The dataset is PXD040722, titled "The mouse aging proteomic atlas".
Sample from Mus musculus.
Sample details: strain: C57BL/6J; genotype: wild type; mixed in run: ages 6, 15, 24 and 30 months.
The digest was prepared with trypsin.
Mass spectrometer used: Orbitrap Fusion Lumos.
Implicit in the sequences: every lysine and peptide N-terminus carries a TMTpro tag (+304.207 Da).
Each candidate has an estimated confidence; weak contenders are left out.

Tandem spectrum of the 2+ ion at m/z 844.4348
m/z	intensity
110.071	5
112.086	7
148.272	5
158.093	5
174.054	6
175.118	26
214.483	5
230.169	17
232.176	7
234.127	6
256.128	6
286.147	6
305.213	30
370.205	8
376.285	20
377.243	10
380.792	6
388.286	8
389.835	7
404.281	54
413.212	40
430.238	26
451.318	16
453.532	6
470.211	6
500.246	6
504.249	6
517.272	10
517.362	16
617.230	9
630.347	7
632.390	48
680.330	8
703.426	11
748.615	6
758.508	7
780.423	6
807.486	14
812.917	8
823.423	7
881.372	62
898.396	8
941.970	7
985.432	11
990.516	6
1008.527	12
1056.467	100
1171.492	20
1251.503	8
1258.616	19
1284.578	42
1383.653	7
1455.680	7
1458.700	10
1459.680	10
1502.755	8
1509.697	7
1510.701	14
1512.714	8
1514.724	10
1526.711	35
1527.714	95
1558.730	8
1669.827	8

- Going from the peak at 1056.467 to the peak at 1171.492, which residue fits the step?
  A gap of 115.025 fits aspartate (D), residue mass 115.027.

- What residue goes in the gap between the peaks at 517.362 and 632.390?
  Peak-to-peak difference 115.028; matches aspartate (D), residue mass 115.027.

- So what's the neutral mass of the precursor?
  1686.855 Da, which is the difference m/z − 1.00728 multiplied by 2.

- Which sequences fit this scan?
  - VLDASW[Dioxidation]YSPGTR - good

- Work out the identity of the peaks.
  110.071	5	?
112.086	7	R-NH3 immonium
148.272	5	?
158.093	5	y1-NH3
174.054	6	?
175.118	26	y1
214.483	5	?
230.169	17	?
232.176	7	?
234.127	6	?
256.128	6	int. PGT
286.147	6	?
305.213	30	intact tag
370.205	8	?
376.285	20	a1
377.243	10	?
380.792	6	?
388.286	8	?
389.835	7	?
404.281	54	b1
413.212	40	y4-NH3
430.238	26	y4
451.318	16	?
453.532	6	?
470.211	6	?
500.246	6	y5-NH3
504.249	6	?
517.272	10	y5
517.362	16	b2
617.230	9	?
630.347	7	?
632.390	48	b3
680.330	8	y6
703.426	11	b4
748.615	6	?
758.508	7	?
780.423	6	?
807.486	14	?
812.917	8	?
823.423	7	?
881.372	62	y7-NH3
898.396	8	y7
941.970	7	?
985.432	11	y8
990.516	6	b6-H2O
1008.527	12	b6
1056.467	100	y9
1171.492	20	y10
1251.503	8	?
1258.616	19	b8
1284.578	42	y11
1383.653	7	?
1455.680	7	?
1458.700	10	?
1459.680	10	?
1502.755	8	?
1509.697	7	?
1510.701	14	?
1512.714	8	?
1514.724	10	?
1526.711	35	?
1527.714	95	?
1558.730	8	?
1669.827	8	?

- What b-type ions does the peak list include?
  b1, b2, b3, b4, b6 and b8.

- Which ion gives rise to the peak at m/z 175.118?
  The peak at m/z 175.118 belongs to y1, i.e. the last residue (R), charge 1+.

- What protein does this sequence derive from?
  Thiosulfate sulfurtransferase (Tst, P52196), residues 31 to 42.

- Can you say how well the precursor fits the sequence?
  The mass error is +0.7 ppm, as the calculated m/z is 844.4342.